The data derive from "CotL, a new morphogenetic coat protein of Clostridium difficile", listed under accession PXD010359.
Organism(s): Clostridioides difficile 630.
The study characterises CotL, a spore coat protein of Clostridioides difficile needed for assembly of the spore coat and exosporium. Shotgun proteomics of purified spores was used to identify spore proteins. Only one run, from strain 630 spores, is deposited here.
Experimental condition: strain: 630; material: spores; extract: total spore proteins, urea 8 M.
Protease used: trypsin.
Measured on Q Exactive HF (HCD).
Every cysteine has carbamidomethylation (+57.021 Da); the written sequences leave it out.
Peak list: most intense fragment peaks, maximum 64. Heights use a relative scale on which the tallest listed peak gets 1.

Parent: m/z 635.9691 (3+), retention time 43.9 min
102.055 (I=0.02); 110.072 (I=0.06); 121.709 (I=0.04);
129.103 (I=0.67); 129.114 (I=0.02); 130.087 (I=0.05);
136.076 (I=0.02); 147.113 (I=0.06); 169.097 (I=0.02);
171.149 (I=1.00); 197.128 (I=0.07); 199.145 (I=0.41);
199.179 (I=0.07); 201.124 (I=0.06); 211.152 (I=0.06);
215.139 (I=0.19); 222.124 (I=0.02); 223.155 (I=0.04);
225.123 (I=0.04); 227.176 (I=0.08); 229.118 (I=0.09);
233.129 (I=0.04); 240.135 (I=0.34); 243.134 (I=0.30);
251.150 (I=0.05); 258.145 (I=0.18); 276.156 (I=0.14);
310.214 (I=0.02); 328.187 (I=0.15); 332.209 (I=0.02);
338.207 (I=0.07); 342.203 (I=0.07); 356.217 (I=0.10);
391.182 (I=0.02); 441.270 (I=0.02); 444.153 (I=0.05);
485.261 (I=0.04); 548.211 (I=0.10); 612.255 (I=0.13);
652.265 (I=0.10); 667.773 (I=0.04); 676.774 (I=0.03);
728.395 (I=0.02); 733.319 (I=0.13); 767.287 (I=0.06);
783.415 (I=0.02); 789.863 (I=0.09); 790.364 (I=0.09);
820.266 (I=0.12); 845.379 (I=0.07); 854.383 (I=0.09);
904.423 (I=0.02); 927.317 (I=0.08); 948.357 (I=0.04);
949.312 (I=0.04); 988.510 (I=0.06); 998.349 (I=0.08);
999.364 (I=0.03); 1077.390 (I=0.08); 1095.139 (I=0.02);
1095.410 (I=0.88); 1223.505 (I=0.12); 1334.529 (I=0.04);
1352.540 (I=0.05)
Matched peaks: 147.113 (y(1) +K), 276.156 (y(2) +E), 391.182 (y(3) +D), 652.265 (y(5) +CT), 767.287 (y(6) +D), 927.317 (y(7) +C), 998.349 (y(8) +A), 1095.410 (y(9) +P), 548.211 (y(9)^2), 1223.505 (y(10) +K), 612.255 (y(10)^2), 1352.540 (y(11) +E), 676.774 (y(11)^2), 733.319 (y(12)^2 +L), 789.863 (y(13)^2 +L), 854.383 (y(14)^2 +E), 199.145 (b(2) +VV), 328.187 (b(3) +E), 441.270 (b(4) +L), 129.103 (y(1)-H2O), 130.087 (y(1)-NH3), 258.145 (y(2)-H2O), 1077.390 (y(9)-H2O), 1334.529 (y(11)-H2O), 667.773 (y(11)-H2O^2), 845.379 (y(14)-H2O^2), 171.149 (a(2)), 169.097 (int(PA)), 199.179 (int(LL-CO)), 201.124 (int(VE-CO)), 215.139 (int(EL-CO)), 225.123 (int(EL-H2O)), 227.176 (int(LL)), 229.118 (int(VE)), 243.134 (int(EL)), 338.207 (int(ELL-H2O)), 342.203 (int(VEL)), 356.217 (int(ELL)), 444.153 (int(PACD)), 485.261 (int(ELLE)), 102.055 (immonium E), 790.364 (y(13)^2+i)
Candidates:
#1 VVELLEKPACDCTDEK (0.99)
Calculated mass: 1904.8860 Da; Precursor mass error: -0.3 ppm; Bond coverage: 13 of 15; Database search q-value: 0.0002; From protein: Pyruvate:ferredoxin oxidoreductase (pfo, Q183B6); Measured neutral mass: 1904.885 Da